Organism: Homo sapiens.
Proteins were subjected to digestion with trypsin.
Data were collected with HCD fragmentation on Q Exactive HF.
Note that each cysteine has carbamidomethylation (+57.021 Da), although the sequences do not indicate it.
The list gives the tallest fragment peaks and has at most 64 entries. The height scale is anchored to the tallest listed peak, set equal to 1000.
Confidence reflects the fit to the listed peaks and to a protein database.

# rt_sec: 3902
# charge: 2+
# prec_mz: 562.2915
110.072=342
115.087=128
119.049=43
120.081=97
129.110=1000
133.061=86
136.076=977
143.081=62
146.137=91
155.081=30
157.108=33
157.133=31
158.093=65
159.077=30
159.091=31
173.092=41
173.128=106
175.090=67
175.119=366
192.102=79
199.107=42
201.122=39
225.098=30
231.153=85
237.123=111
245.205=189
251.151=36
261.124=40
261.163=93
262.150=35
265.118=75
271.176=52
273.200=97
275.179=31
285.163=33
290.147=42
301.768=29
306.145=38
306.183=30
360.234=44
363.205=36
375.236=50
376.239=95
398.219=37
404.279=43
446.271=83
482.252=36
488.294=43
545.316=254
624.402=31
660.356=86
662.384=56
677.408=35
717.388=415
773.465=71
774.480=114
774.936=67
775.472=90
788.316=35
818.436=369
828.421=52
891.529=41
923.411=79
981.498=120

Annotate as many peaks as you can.
y1 +R	175.119
y4 +SAL	446.271
y7 +GDV	717.388
y8 +T	818.436
y9 +Y	981.498
b2 +AA	143.081
b3 +Y	306.145
y1-H2O	157.108
y1-NH3	158.093
y2-NH3	271.176
y9-H2O(2+)	482.252
a2	115.087
immonium Y	136.076

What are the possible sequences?
AAYTGDVSALR
Confidence: high
Lower-ranked matches: none found